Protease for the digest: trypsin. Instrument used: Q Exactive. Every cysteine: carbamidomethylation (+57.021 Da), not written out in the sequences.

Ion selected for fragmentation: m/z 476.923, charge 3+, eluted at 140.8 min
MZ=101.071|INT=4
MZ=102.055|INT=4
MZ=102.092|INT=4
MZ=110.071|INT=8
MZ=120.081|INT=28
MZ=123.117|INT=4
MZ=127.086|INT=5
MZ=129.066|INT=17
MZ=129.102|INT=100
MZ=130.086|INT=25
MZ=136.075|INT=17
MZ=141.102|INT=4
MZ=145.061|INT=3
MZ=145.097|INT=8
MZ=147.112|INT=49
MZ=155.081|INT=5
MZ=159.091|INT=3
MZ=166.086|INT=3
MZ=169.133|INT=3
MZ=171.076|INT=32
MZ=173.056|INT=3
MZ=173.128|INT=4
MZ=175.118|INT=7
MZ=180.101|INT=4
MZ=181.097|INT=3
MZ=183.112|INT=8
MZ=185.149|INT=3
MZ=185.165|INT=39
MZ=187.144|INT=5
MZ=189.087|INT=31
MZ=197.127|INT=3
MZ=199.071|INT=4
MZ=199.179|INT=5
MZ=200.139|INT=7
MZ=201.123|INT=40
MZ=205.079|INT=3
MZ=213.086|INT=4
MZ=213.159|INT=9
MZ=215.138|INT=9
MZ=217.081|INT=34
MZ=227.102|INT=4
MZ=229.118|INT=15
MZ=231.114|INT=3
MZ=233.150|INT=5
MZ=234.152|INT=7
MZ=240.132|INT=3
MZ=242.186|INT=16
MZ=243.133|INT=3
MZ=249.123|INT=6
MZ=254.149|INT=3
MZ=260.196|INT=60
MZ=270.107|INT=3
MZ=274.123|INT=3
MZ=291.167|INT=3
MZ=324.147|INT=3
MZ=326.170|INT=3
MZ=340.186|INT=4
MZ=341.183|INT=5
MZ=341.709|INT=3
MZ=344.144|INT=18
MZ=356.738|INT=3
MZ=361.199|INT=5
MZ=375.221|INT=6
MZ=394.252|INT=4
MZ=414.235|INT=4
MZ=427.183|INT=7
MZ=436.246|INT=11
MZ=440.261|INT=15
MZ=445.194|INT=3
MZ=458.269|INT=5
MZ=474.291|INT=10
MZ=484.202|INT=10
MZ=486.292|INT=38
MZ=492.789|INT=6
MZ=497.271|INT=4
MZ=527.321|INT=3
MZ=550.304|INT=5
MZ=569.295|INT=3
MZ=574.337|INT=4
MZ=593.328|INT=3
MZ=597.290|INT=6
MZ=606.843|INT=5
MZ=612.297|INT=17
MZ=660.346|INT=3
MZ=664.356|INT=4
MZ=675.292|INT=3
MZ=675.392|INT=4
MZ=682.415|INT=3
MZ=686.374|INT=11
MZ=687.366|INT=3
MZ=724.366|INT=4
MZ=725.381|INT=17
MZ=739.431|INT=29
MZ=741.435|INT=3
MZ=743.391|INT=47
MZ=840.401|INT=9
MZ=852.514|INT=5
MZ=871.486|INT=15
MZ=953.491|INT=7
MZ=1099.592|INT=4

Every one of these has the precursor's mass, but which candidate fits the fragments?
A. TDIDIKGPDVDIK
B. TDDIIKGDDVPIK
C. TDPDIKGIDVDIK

Which one? A, TDIDIKGPDVDIK. Counting the matched b and y ions gives 15 for A, 11 for B and 7 for C.

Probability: 99%
Interpreted peaks: 129.102 [y1-H2O]; 260.196 [y2]; 147.112 [y1]; 743.391 [b7]; 217.081 [b2]; 189.087 [a2]; 130.086 [y1-NH3]; 344.144 [int DID]; 725.381 [b7-H2O]; 242.186 [y2-H2O]; 871.486 [y8]; 436.246 [y8²⁺]; 686.374 [b6]; 474.291 [y4]; 427.183 [b4-H2O]; 375.221 [y3]; 492.789 [y9²⁺]; 550.304 [y10²⁺]; 606.843 [y11²⁺]; 1099.592 [y10]; 414.235 [int DIKG]; 199.071 [b2-H2O]; 664.356 [y12²⁺]; 445.194 [b4]; 270.107 [int GPD]